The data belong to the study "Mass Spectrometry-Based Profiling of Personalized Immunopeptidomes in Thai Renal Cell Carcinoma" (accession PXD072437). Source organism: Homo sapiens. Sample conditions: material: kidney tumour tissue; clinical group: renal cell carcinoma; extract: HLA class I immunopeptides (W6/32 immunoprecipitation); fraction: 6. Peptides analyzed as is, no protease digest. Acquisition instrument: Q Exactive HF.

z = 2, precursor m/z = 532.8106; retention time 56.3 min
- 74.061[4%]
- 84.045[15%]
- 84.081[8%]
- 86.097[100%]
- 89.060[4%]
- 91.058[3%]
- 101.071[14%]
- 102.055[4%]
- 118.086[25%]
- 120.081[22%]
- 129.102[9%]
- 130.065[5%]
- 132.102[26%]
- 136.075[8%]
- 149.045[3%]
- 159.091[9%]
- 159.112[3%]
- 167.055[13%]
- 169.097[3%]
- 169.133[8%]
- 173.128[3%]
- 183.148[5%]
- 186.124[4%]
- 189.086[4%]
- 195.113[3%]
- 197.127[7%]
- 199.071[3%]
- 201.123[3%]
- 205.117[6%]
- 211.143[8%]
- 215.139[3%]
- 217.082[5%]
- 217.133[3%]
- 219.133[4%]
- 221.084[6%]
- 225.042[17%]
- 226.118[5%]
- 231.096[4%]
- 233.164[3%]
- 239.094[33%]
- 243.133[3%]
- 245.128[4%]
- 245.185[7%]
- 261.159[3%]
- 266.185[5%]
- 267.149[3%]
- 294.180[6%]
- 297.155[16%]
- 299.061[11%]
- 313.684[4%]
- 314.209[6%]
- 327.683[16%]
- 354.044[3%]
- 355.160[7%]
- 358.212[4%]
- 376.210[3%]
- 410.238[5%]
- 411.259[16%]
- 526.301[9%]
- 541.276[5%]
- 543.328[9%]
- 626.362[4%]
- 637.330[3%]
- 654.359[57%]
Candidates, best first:
* LPFPAQPPVV [very strong]
Mods: none | Formula: C53H81N11O12 | Calculated monoisotopic mass: 1063.6066 Da | Precursor error: +0.0 ppm | Protein: RNA-binding protein 26 (RBM26, Q5T8P6) | Residues whose order the peaks leave open: L1-P2, P4-A5, P8-V9
Matched peaks: y1 (118.086) | y3 (314.209) | y4 (411.259) | b2 (211.143) | b3 (358.212) | b5 (526.301) | b6 (654.359) | b6-NH3 (637.330) | a2 (183.148) | a6 (626.362) | internal-PA (169.097) | internal-PV-CO (169.133) | internal-PP (195.113) | internal-PV (197.127) | internal-PF-CO (217.133) | internal-QP (226.118) | internal-PF (245.128) | internal-PPV (294.180) | internal-PAQ (297.155) | internal-PFPAQ (541.276) | Q-NH3 immonium (84.045) | L/I immonium (86.097) | Q immonium (101.071) | F immonium (120.081)